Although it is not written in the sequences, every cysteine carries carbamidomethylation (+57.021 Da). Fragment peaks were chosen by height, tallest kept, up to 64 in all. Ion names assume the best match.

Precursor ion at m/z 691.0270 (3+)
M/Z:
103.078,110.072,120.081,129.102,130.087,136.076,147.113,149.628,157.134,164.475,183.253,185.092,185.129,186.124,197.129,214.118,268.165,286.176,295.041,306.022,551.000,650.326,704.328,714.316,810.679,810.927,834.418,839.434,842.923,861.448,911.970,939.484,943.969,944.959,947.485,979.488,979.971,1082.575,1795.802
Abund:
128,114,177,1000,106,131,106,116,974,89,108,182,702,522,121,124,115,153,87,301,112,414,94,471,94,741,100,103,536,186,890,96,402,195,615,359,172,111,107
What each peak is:
120.081,immonium F
136.076,immonium Y
157.134,a2
185.129,b2
268.165,b3-H2O
286.176,b3
650.326,y5-CH4SO
714.316,y5
810.927,y13-CH4SO²⁺
834.418,y13-NH3²⁺
842.923,y13²⁺
911.970,y15-CH4SO²⁺
943.969,y15²⁺
947.485,y16-CH4SO²⁺
979.488,y16²⁺
1082.575,b10
Top candidate: LATTPVRVDEFKYQM(+15.99)TR - strong, 90%
Molecular formula: C91H147N25O28S; Calculated mass: 2070.0568 Da; Bonds covered: 6 of 16; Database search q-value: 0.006; From protein: Dimethylglycine dehydrogenase, mitochondrial (DMGDH, Q9UI17); Location: 137-153; Taxon: Homo sapiens; Measured neutral mass: 2070.059 Da

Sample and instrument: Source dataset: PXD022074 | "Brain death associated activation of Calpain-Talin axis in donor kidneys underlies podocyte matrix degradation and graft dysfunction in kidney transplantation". The sample under study is from Homo sapiens. Sample conditions: run type: fraction series; material: kidney cortex biopsy, pooled; fraction: gel slice 08. Proteins were digested with trypsin. For these measurements the instrument was Q Exactive HF.